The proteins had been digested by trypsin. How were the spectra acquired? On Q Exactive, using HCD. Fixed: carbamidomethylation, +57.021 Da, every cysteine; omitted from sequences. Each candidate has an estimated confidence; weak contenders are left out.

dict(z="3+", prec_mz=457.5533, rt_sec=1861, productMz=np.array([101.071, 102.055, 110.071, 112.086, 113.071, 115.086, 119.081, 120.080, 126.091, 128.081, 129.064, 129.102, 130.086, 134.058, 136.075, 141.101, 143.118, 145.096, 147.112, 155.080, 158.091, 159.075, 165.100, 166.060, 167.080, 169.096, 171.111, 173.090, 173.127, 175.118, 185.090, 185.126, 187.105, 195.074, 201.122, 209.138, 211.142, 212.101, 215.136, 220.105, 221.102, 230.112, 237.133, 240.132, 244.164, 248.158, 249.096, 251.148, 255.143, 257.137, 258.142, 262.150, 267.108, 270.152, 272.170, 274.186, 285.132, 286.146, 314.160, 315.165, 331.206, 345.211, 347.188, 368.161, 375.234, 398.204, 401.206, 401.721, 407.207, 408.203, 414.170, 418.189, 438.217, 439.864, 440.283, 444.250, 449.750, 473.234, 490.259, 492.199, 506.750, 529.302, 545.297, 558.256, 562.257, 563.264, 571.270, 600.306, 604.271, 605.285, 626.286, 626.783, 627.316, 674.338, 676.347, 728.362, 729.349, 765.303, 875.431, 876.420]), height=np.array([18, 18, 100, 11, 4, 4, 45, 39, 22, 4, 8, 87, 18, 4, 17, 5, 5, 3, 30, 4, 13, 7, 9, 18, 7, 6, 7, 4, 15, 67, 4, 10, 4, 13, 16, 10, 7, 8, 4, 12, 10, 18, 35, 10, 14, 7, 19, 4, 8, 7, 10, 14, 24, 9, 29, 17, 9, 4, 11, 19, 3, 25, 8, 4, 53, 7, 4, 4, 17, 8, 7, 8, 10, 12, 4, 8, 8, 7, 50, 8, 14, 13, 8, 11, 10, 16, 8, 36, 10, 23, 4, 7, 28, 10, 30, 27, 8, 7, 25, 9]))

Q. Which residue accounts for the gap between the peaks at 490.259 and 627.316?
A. A difference of 137.057 is observed; it matches histidine (H), residue mass 137.059.

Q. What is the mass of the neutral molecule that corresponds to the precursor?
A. With 1.00728 as the proton mass, (m/z − 1.00728) × 3 = 1369.638 Da.

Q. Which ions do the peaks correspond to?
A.
* 175.12 = y1+ +R
* 274.19 = y2+ +V
* 375.23 = y3+ +T
* 490.26 = y4+ +N(deam)
* 627.32 = y5+ +H
* 314.16 = y5++
* 728.36 = y6+ +T
* 875.43 = y7+ +F
* 438.22 = y7++
* 506.75 = y8++ +H
* 571.27 = y9++ +E
* 230.11 = b2+ +TQ
* 158.09 = y1-NH3+
* 473.23 = y4-NH3+
* 562.26 = y9-H2O++
* 626.29 = y10-H2O++
* 626.78 = y10-NH3++
* 212.10 = b2-H2O+
* 101.07 = immonium Q
* 102.06 = immonium E
* 110.07 = immonium H
* 112.09 = immonium R-NH3
* 120.08 = immonium F

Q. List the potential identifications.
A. TQEHFTHN(deam)TVR, firm, 99%

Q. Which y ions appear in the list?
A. y1, y2, y3, y4, y5, y6, y7, y8 and y9.

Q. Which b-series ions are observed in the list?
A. b2.

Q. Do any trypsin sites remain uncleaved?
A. No.